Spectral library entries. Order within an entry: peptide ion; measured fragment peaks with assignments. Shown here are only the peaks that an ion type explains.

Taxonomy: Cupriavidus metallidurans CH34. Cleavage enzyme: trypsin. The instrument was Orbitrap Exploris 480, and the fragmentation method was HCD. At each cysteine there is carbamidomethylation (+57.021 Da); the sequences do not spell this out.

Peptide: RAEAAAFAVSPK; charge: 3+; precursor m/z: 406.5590
[
129.1021=19 "y1-H2O",
130.0865=10 "y1-NH3",
143.1178=11 "int. AV-CO",
147.1125=22 "y1",
157.0976=7 "y3-H2O 2+",
171.1126=7 "int. AV",
185.0924=17 "int. SP",
191.1177=28 "int. AF-CO",
219.1133=22 "int. AF",
226.1549=19 "y2-H2O",
244.1653=100 "y2",
290.1497=4 "int. AAF",
331.1973=65 "y3",
357.1885=24 "b3",
400.2307=12 "a4",
412.2557=8 "y4-H2O",
428.2245=60 "b4",
430.2671=31 "y4",
471.2680=41 "a5",
499.2622=96 "b5",
501.3042=72 "y5",
536.2833=6 "b11 2+",
542.3042=58 "a6",
570.2988=93 "b6",
648.3696=29 "y6",
689.3724=18 "a7",
717.3743=24 "b7",
719.4049=8 "y7"
]
Confidence: 0.99